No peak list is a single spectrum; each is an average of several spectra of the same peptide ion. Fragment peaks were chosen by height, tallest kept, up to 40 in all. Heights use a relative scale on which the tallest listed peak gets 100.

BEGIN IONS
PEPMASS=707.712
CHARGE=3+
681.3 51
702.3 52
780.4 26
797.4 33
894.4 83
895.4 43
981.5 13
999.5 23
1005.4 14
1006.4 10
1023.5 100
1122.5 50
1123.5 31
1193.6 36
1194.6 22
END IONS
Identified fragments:
y8 894.4
y9 1023.5
y10 1122.5
y11 1193.6
b6 702.3
b9 999.5
y9-H2O 1005.4
b7-H2O 797.4
b9-H2O 981.5
y8 isotope 895.4
y9-H2O isotope 1006.4
y10 isotope 1123.5
y11 isotope 1194.6
Possible peptides:
- QTDLPFLLAVEDVFSITGR [0.90]
Matched intensity: 87%

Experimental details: The sample originates from Zea mays. Tandem mass spectra were obtained by HCD. Fragment m/z values are accurate only to about 0.5.